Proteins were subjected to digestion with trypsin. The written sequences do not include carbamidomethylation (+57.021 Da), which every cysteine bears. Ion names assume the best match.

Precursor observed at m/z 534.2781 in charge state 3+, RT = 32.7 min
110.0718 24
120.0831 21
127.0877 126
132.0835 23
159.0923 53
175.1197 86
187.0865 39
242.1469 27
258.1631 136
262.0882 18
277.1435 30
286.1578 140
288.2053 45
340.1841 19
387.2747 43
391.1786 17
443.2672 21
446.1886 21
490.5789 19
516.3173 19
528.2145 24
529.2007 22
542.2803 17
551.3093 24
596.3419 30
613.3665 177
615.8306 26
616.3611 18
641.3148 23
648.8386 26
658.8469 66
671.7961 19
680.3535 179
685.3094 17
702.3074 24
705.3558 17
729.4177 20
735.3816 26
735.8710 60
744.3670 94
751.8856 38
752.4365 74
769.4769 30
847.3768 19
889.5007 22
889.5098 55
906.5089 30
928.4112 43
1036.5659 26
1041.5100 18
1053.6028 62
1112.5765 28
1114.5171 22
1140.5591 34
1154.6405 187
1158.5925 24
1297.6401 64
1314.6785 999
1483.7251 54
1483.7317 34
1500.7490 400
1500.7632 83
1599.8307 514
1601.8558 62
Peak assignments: 175.12: y1, 288.21: y2, 729.42: y6, 443.27: y7^2, 551.31: y9^2, 615.83: y10^2, 680.35: y11^2, 744.37: y12^2, 242.15: b2, 735.38: y12-18^2, 735.87: y12-17^2, 705.36: b12-17^2
Suggested sequence: IQEETDRLAQELR, probability 90%
Modified residues: none
Elemental formula: C66H113N21O25
Matched intensity: 13%
Observed mass: 1599.812 Da
Likely co-fragmented peptide: VWCTFHRPELVR/3 at m/z 533.95, with 286.16: b2, 387.27: y3, 446.19: b3, 516.32: y4, 613.37: y5, 1053.60: y8, 1154.64: y9, 1314.68: y10, 1500.76: y11